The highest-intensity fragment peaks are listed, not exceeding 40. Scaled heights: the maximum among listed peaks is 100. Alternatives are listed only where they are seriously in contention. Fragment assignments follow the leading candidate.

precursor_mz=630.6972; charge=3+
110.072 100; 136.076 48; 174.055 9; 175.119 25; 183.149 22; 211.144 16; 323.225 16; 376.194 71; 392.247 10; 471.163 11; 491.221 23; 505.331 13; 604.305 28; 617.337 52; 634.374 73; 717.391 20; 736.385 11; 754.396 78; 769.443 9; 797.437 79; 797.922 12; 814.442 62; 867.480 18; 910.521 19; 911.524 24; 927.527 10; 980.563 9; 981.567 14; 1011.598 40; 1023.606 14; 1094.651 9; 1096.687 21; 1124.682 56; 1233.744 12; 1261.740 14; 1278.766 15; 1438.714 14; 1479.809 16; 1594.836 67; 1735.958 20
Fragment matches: y_1 at 175.119; y_5 at 617.337; y_6 at 754.396; y_7 at 867.480; y_8 at 980.563; b_1 at 392.247; b_2 at 505.331; b_3 at 634.374; b_4 at 797.437; b_5 at 910.521; b_6 at 1023.606; y_6-H2O at 736.385; a_4 at 769.443; imm H at 110.072; imm Y at 136.076
What it could be:
#1 (+304.21)-SLEYLLLHSNQLR (confidence 0.99)
Molecular formula: C79[13C]7H141N21[15N]2O24
Error: +0.1 ppm
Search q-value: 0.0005
Taxon: Homo sapiens

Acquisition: The sample analysed here came from Homo sapiens. The proteins were cleaved with trypsin. The mass spectrometer was Q Exactive HF-X. Multiply charged fragments may be listed at their singly charged m/z, since the data were charge-deconvoluted.